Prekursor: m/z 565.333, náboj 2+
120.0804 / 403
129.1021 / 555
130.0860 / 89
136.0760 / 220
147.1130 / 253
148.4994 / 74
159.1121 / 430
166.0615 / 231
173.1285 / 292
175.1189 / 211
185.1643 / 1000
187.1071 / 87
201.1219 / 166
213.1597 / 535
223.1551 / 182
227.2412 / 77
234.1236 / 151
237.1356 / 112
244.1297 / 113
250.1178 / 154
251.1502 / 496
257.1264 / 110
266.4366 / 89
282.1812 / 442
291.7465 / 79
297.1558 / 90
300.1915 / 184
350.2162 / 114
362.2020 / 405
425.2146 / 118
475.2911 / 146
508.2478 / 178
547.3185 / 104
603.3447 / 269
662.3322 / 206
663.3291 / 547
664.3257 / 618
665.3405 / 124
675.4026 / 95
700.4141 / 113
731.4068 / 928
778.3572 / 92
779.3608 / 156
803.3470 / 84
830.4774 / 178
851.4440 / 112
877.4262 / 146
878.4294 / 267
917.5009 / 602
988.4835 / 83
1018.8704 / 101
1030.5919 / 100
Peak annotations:
mz,ion
147.1130,y1
362.2020,y3
475.2911,y4
603.3447,y6
731.4068,y8
830.4774,y9
917.5009,y10
1030.5919,y11
213.1597,b2
300.1915,b3
129.1021,y1-H2O
130.0860,y1-NH3
282.1812,b3-H2O
185.1643,a2
159.1121,internal SV-CO
173.1285,internal LS-CO
187.1071,internal SV
201.1219,internal LS
244.1297,internal SVG
257.1264,internal GAGA
Leading candidate: VLSVGAGAINTK
ID confidence: secure
Also possible: none found
PTMs: none
Calculated monoisotopic mass: 1128.6503 Da
Explained intensity: 54%
Backbone bonds with an ion: 8 of 11
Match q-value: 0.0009
Precursor neutral mass: 1128.651 Da
Stretches of unproven order: G5-A6, G7-A8, N10-T11

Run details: Experimental condition: organism: Plasmodium falciparum. Proteolysis was carried out with trypsin. Fragmentation used: HCD.